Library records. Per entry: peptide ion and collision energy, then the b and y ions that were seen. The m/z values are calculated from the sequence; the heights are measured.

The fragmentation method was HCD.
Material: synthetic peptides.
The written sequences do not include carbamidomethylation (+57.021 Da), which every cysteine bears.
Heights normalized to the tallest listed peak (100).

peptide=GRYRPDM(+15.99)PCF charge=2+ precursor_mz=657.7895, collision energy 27
(166.086 5) y1, (214.130 6) b2, (326.117 10) y2, (373.191 67) b6²⁺,
(423.170 32) y3, (446.708 28) b7²⁺, (495.235 5) b8²⁺, (533.294 20) b4,
(570.205 64) y4, (630.347 16) b5, (745.374 100) b6, (782.285 14) y6

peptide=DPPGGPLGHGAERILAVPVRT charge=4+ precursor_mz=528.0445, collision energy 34
(120.066 43) y1, (213.087 17) b2, (236.648 2) y4²⁺, (375.235 1) y3,
(472.288 9) y4, (473.612 5) y13³⁺, (492.620 3) y14³⁺, (512.835 2) y9²⁺,
(521.235 7) b6, (562.665 9) y16³⁺, (571.356 2) y5, (577.356 1) y10²⁺,
(581.672 17) y17³⁺, (600.680 24) y18³⁺, (612.875 1) y11²⁺, (633.030 100) y19³⁺,
(641.385 19) y12²⁺, (642.393 8) y6, (677.847 5) b14²⁺, (709.915 9) y13²⁺,
(738.426 19) y14²⁺, (794.968 4) y15²⁺, (828.400 2) b9, (843.494 4) y16²⁺,
(872.005 2) y17²⁺, (900.516 7) y18²⁺

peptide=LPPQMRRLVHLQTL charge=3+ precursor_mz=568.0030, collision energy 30
(132.102 31) y1, (211.144 24) b2, (233.150 41) y2, (614.858 59) b10²⁺,
(671.400 59) b11²⁺, (735.430 66) b12²⁺, (746.432 100) y12²⁺, (785.954 12) b13²⁺,
(794.959 47) y13²⁺

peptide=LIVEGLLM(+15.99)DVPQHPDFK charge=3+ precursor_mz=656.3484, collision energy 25
(147.113 6) y1, (227.175 42) b2, (294.181 9) y2, (326.244 4) b3,
(434.719 4) y7²⁺, (506.261 5) y4, (671.827 5) y11²⁺, (728.369 5) y12²⁺,
(756.879 34) y13²⁺, (821.401 29) y14²⁺, (868.431 25) y7, (870.935 100) y15²⁺,
(927.477 5) y16²⁺

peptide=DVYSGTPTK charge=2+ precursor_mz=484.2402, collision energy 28
(147.113 4) y1, (215.103 26) b2, (248.160 1) y2, (345.213 22) y3,
(377.193 10) y7²⁺, (378.166 4) b3, (446.261 2) y4, (465.198 1) b4,
(503.282 16) y5, (590.314 48) y6, (623.267 1) b6, (753.378 100) y7

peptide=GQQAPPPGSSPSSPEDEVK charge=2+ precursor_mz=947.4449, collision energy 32
(147.113 4) y1, (186.087 6) b2, (246.181 6) y2, (314.146 13) b3,
(375.224 3) y3, (385.183 11) b4, (482.236 5) b5, (490.251 3) y4,
(579.289 2) b6, (658.304 12) y13²⁺, (676.341 1) b7, (706.831 62) y14²⁺,
(716.346 10) y6, (733.363 1) b8, (755.357 100) y15²⁺, (790.876 3) y16²⁺,
(803.378 3) y7, (820.395 1) b9, (890.410 1) y8, (907.427 1) b10,
(987.463 11) y9, (1074.495 4) y10, (1161.527 3) y11, (1218.548 5) y12,
(1315.601 23) y13, (1412.654 25) y14, (1509.707 31) y15, (1580.744 1) y16

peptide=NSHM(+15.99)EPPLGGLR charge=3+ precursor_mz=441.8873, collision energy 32
(175.119 16) y1, (202.082 1) b2, (243.592 1) b4²⁺, (288.203 2) y2,
(306.695 8) y6²⁺, (308.113 4) b5²⁺, (339.141 7) b3, (345.224 7) y3,
(355.221 12) y7²⁺, (356.640 30) b6²⁺, (402.246 100) y4, (405.166 13) b7²⁺,
(461.708 1) b8²⁺, (486.177 8) b4, (515.330 47) y5, (605.306 1) y11²⁺,
(612.383 55) y6, (615.219 27) b5, (709.436 6) y7, (712.272 16) b6,
(838.478 1) y8

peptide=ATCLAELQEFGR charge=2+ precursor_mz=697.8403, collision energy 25
(173.092 8) b2, (175.119 3) y1, (232.140 14) y2, (333.123 30) b3,
(379.209 15) y3, (446.207 18) b4, (508.251 20) y4, (517.244 12) b5,
(531.783 1) y9²⁺, (611.798 32) y10²⁺, (636.310 40) y5, (646.286 11) b6,
(662.322 5) y11²⁺, (749.394 43) y6, (759.371 8) b7, (878.437 67) y7,
(887.429 3) b8, (949.474 100) y8, (1016.472 3) b9, (1062.558 37) y9,
(1163.540 2) b10, (1220.562 1) b11, (1222.589 17) y10

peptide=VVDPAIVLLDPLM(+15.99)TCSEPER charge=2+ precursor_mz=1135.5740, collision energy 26
(175.119 3) y1, (199.144 2) b2, (314.171 7) b3, (401.214 29) y3,
(411.224 4) b4, (482.261 26) b5, (530.257 3) y4, (595.345 82) b6,
(617.289 5) y5, (618.273 2) y10²⁺, (675.787 1) y11²⁺, (694.413 58) b7,
(777.320 5) y6, (807.497 42) b8, (838.405 2) y14²⁺, (878.367 11) y7,
(920.582 22) b9, (978.992 15) y17²⁺, (1025.403 5) y8, (1035.609 13) b10,
(1138.487 3) y9, (1235.539 100) y10, (1350.566 85) y11, (1463.651 47) y12,
(1576.734 50) y13, (1653.859 2) b15, (1675.803 38) y14, (1788.887 5) y15,
(1859.924 2) y16

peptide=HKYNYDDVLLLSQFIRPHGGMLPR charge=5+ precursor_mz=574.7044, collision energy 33
(175.119 3) y1, (266.161 4) b2, (272.172 4) y2, (353.669 2) b5²⁺,
(385.256 2) y3, (411.182 12) b6²⁺, (427.573 3) y11³⁺, (429.224 2) b3,
(432.729 2) y8²⁺, (468.696 32) b7²⁺, (470.259 2) y12³⁺, (487.917 3) b12³⁺,
(499.270 11) y13³⁺, (510.780 8) y9²⁺, (516.296 2) y4, (518.230 28) b8²⁺,
(536.965 11) y14³⁺, (543.267 4) b4, (567.322 25) y10²⁺, (573.318 3) y5,
(574.659 9) y15³⁺, (574.772 23) b9²⁺, (612.354 5) y16³⁺, (617.321 3) b15³⁺,
(630.339 8) y6, (631.314 8) b10²⁺, (640.856 56) y11²⁺, (687.856 2) b11²⁺,
(704.885 37) y12²⁺, (731.372 3) b12²⁺, (747.392 1) b18³⁺, (748.401 100) y13²⁺,
(767.398 1) y7, (804.943 48) y14²⁺, (821.358 4) b6, (861.485 17) y15²⁺,
(864.451 7) y8, (918.027 5) y16²⁺, (936.385 8) b7, (1035.453 7) b8,
(1148.537 7) b9, (1261.621 1) b10

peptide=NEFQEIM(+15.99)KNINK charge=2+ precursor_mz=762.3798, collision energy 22
(147.113 10) y1, (244.093 34) b2, (261.156 52) y2, (374.240 7) y3,
(391.161 29) b3, (488.283 17) y4, (519.220 11) b4, (567.303 11) y9²⁺,
(575.763 19) b9²⁺, (616.378 13) y5, (632.306 11) b10²⁺, (640.837 100) y10²⁺,
(648.262 20) b5, (689.327 9) b11²⁺, (705.358 16) y11²⁺, (876.497 26) y7,
(908.382 5) b7, (1005.540 27) y8, (1036.477 7) b8, (1133.598 23) y9,
(1150.520 13) b9, (1263.604 41) b10, (1280.667 13) y10, (1377.647 13) b11

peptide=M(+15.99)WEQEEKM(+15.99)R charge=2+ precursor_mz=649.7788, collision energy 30
(175.119 25) y1, (322.154 15) y2, (334.122 78) b2, (450.249 36) y3,
(463.165 56) b3, (483.221 24) y7²⁺, (576.261 34) y8²⁺, (579.292 34) y4,
(708.334 32) y5, (836.393 76) y6, (965.436 100) y7, (1151.515 14) y8